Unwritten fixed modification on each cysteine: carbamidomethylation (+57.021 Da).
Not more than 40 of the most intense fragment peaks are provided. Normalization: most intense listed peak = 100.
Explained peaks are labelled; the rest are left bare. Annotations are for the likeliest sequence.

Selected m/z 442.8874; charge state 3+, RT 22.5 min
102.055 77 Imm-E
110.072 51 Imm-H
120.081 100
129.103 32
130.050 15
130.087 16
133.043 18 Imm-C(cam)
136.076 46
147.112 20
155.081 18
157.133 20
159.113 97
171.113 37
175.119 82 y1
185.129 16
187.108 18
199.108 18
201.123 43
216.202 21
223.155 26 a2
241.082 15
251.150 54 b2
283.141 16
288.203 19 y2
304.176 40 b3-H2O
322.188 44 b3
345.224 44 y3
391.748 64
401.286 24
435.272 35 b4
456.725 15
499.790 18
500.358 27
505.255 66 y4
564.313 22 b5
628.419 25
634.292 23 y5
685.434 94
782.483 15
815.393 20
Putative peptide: HLALEEECGIR (prob. 99%)
PTMs: only the fixed ones | Chemical formula: C55H91N17O19S | Precursor error: +0.4 ppm | Intensity explained: 41% | Bonds covered: 9 of 10 | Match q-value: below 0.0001 | Organism: Echinococcus multilocularis | Neutral mass: 1325.640 Da

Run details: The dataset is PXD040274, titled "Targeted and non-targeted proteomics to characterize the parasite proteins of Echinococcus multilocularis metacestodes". The specimen is from Echinococcus multilocularis. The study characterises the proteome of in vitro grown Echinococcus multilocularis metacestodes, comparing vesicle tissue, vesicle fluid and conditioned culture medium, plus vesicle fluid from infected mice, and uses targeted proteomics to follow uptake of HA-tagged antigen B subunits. Recorded for this sample: material: metacestode vesicle tissue; method: nanoLC C18, Q Exactive, data-dependent label-free. Protease: trypsin. The fragments were produced by HCD.